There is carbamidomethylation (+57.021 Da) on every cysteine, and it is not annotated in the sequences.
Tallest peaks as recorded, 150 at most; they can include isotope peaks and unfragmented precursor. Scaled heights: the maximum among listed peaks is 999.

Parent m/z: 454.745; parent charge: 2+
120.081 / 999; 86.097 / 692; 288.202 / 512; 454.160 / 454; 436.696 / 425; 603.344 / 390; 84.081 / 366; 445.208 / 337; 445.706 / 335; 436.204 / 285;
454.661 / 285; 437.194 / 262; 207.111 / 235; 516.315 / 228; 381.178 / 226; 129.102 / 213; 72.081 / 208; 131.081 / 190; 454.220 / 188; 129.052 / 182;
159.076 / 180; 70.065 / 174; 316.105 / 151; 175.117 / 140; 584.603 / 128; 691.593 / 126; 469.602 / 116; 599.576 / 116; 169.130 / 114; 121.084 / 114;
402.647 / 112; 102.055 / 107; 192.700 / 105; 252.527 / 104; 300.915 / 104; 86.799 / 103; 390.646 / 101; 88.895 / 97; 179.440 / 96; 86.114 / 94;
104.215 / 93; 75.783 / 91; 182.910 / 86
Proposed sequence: ASFSLDLR
Estimated probability: 99%
Modifications: none; Calculated mass: 907.4763 Da; Bond coverage: 5 of 7; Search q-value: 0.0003; Precursor neutral mass: 907.475 Da; Order not fixed by the main ion series: A1-S2, L5-D6
Peak labels: imm. F = 120.081, imm. L/I = 86.097, y2 = 288.202, y5 = 603.344, y4 = 516.315, a2 = 131.081, b2 = 159.076, y1 = 175.117, imm. F isotope = 121.084

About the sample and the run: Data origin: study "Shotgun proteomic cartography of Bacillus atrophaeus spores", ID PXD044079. The sample originates from Bacillus atrophaeus ATCC 9372. Experimental condition: strain: ATCC 9372; material: spores; extract: SDS-PAGE single band, trypsin digest. For digestion, trypsin was used. Instrument | Q Exactive HF.